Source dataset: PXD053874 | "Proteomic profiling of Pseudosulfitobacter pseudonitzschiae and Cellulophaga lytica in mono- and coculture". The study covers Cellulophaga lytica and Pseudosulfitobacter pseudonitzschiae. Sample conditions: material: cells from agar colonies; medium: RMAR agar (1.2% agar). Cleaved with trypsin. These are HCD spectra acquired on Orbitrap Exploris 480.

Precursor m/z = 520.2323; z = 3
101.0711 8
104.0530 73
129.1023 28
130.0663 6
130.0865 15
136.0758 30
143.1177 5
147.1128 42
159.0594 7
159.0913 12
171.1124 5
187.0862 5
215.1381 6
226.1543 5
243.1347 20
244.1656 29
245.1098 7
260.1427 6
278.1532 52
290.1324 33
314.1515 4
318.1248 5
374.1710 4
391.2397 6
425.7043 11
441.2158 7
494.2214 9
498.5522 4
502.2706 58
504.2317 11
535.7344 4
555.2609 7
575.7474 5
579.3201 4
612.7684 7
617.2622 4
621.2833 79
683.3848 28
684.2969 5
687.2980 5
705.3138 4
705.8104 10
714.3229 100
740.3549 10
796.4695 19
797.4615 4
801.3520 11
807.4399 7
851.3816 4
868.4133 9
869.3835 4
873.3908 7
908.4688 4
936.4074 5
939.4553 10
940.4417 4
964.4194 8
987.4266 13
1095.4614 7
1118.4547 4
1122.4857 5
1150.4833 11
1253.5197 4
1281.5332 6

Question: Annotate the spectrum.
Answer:
  147.1128 y1
  278.1532 y2
  441.2158 y3
  555.2609 y4
  684.2969 y5
  869.3835 y7
  621.2833 y10 2+
  714.3229 y11 2+
  318.1248 b2
  1281.5332 b10
  129.1023 y1-H2O
  130.0865 y1-NH3
  260.1427 y2-H2O
  851.3816 y7-H2O
  612.7684 y10-NH3 2+
  705.3138 y11-H2O 2+
  705.8104 y11-NH3 2+
  290.1324 a2
  104.0530 imm. M
  136.0758 imm. Y
  159.0913 imm. W

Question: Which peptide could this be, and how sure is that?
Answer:
* MWSRENAENYMK [near certain]

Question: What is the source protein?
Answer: DUF2723 domain-containing protein (Celly_1849, F0RCH5, Cellulophaga lytica), residues 404 to 415.

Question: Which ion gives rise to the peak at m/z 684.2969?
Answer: m/z 684.2969 is identified as y5, representing the last 5 residues (ENYMK), charge 1+.

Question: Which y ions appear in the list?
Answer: y1, y2, y3, y4, y5, y7, y10 and y11.